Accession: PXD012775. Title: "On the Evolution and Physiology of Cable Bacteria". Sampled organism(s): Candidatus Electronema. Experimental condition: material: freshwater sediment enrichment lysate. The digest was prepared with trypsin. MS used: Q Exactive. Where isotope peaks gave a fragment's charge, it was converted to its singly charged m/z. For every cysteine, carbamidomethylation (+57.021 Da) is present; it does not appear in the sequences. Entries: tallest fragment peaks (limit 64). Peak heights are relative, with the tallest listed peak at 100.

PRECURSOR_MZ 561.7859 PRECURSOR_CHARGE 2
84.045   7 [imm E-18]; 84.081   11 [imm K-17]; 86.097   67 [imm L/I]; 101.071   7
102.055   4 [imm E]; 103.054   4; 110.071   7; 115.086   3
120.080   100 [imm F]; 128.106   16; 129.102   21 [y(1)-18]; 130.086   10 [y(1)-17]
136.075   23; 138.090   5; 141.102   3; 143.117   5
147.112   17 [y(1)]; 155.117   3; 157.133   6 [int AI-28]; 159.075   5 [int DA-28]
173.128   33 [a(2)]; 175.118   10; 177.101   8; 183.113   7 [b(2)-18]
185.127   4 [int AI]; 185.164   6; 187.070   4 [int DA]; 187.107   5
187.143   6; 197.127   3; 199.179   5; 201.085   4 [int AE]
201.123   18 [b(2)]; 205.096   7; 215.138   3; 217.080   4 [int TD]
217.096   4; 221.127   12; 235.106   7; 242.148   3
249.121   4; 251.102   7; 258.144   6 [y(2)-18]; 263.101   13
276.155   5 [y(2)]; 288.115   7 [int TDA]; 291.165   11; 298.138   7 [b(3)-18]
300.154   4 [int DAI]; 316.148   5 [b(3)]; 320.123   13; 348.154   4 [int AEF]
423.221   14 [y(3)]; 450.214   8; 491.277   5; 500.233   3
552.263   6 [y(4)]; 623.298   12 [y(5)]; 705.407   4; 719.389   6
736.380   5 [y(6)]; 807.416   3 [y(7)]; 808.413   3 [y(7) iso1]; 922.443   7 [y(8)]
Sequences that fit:
  VTDAIAEFEK | confident
Calculated monoisotopic mass: 1121.5605 Da; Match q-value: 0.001; Neutral mass: 1121.557 Da; Residues the ladder does not order: V1-T2